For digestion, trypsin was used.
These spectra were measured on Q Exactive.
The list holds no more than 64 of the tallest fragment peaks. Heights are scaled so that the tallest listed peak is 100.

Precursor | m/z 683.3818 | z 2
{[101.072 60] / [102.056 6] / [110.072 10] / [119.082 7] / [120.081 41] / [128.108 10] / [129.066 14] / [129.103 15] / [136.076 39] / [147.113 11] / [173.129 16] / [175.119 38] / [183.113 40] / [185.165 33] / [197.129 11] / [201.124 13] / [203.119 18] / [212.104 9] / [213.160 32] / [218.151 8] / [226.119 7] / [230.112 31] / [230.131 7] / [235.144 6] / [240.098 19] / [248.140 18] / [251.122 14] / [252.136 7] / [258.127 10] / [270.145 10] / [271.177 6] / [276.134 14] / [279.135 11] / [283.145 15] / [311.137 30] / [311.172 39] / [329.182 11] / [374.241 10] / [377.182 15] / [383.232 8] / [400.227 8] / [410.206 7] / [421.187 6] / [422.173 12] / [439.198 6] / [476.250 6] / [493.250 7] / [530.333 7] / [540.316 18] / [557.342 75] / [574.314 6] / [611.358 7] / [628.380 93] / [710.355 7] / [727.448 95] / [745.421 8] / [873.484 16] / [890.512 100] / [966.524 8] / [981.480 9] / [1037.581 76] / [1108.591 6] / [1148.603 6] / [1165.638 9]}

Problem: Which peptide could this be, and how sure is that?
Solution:
1. VTQFYVAPTALR	0.99

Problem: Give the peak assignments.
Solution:
- 101.07: Q immonium
- 120.08: F immonium
- 136.08: Y immonium
- 173.13: a2
- 175.12: y1
- 183.11: b2-H2O
- 201.12: b2
- 212.10: int TQ-H2O
- 230.11: int TQ
- 248.14: int QF-CO
- 252.14: int APT-H2O
- 270.15: int APT
- 271.18: y2-NH3
- 276.13: int QF
- 283.15: int FY-CO
- 311.14: int FY
- 311.17: b3-H2O
- 329.18: b3
- 377.18: int TQF
- 383.23: int PTAL
- 410.21: int FYV
- 439.20: int QFY
- 476.25: b4
- 540.32: y5-NH3
- 557.34: y5
- 574.31: y10-H2O²⁺
- 611.36: y6-NH3
- 628.38: y6
- 727.45: y7
- 873.48: y8-NH3
- 890.51: y8
- 1037.58: y9
- 1148.60: y10-NH3
- 1165.64: y10

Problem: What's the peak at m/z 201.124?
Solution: It is b2 at m/z 201.124: the first 2 residues (VT), charge 1+.

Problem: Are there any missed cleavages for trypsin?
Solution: Missed sites: 0.

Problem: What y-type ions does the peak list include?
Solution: y1, y5, y6, y7, y8, y9 and y10.